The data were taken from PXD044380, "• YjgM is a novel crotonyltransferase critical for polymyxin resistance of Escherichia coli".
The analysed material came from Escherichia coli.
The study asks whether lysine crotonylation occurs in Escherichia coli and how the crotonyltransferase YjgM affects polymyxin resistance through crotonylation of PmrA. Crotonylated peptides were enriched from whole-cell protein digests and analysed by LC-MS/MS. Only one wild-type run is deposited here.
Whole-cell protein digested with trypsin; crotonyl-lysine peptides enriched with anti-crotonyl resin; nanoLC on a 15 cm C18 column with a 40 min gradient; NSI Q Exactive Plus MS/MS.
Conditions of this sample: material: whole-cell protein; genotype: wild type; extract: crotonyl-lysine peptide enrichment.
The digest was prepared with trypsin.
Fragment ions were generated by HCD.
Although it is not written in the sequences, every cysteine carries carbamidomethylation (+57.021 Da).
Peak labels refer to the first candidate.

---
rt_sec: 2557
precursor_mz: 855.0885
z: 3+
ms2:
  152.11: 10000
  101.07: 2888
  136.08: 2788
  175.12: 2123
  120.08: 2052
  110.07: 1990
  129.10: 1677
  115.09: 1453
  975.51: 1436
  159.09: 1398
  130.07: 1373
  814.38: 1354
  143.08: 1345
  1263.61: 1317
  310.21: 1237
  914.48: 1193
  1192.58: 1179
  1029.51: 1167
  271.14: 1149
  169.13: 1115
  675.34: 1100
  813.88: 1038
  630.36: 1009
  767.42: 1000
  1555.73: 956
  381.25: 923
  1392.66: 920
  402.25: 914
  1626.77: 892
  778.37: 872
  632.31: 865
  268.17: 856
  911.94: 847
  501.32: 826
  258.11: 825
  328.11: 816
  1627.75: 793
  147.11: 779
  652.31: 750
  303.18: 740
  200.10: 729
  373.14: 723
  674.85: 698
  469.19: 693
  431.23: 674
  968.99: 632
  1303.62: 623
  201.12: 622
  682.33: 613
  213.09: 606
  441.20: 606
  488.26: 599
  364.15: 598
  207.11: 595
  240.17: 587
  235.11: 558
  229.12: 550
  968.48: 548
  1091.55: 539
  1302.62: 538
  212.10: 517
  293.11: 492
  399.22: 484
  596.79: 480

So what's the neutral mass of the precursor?
2562.244 Da [(m/z − 1.00728) × 3].

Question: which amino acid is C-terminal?
Arginine, symbol R.

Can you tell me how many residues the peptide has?
21 residues long.

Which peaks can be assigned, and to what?
175.12 y(1) +R, 303.18 y(2) +Q, 402.25 y(3) +V, 501.32 y(4) +V, 630.36 y(5) +E, 767.42 y(6) +H, 914.48 y(7) +F, 1029.51 y(8) +D, 1192.58 y(9) +Y, 596.79 y(9)^2+, 1263.61 y(10) +A, 632.31 y(10)^2+, 1392.66 y(11) +E, 1555.73 y(12) +Y, 778.37 y(12)^2+, 1626.77 y(13) +A, 813.88 y(13)^2+, 911.94 y(14)^2+ +K(cr), 968.48 y(15)^2+ +L, 143.08 b(2) +AA, 271.14 b(3) +Q, 115.09 a(2), 200.10 internal-AQ, 201.12 internal-DI-CO, 207.11 internal-AY-CO, 229.12 internal-DI, 235.11 internal-AY, 240.17 internal-K(cr)A-CO, 258.11 internal-QE, 268.17 internal-K(cr)A, 293.11 internal-YE, 310.21 internal-LK(cr), 364.15 internal-AYE, 373.14 internal-QED, 381.25 internal-LK(cr)A, 431.23 internal-K(cr)AY, 101.07 imm(Q), 110.07 imm(H), 120.08 imm(F), 136.08 imm(Y), 814.38 y(13)^2+ M+1

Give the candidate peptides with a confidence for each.
AAQEDILK(cr)AYEAYDFHEVVQR, almost certain

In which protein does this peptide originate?
Isoleucine--tRNA ligase (ileS, Q8XA49), residues 694 to 714.

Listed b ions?
b2 and b3.

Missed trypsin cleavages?
None.

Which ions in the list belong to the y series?
y1, y2, y3, y4, y5, y6, y7, y8, y9, y10, y11, y12, y13, y14 and y15.